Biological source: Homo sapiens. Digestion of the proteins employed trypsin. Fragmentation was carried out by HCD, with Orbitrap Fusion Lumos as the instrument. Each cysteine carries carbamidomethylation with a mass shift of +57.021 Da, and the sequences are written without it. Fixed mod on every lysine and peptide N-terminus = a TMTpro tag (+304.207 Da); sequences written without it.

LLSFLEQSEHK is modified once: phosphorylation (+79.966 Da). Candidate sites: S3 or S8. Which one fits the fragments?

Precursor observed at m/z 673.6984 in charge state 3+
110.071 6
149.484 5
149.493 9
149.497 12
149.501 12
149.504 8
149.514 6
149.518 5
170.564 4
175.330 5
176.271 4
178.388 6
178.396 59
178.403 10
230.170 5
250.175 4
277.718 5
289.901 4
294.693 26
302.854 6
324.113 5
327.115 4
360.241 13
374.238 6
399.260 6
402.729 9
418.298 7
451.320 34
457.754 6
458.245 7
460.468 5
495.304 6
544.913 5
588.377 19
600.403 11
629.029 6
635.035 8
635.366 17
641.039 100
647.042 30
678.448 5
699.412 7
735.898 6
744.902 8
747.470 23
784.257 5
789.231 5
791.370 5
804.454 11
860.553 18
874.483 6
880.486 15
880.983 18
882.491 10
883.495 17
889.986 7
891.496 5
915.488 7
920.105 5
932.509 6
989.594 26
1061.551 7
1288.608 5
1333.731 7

Site = S3; peptide = LLS[Phospho]FLEQSEHK. A modification at S3 accounts for y4++ at 402.729, y4 at 804.454 and y6 at 1061.551, whereas one at S8 does not.

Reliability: very strong, 99%
Matched peaks: 641.039 precursor-H3PO4+++ | 451.320 y1 | 294.693 y2++ | 989.594 b6-H3PO4 | 747.470 b4-H3PO4 | 588.377 y2 | 860.553 b5-H3PO4 | 600.403 b3-H3PO4 | 804.454 y4 | 402.729 y4++ | 458.245 y5-NH3++ | 1333.731 b9-H3PO4 | 699.412 y3-H2O | 1061.551 y6 | 418.298 b1 | 915.488 y5-NH3 | 457.754 y5-H2O++ | 110.071 imm. H | 932.509 y5 | 735.898 b10-H3PO4++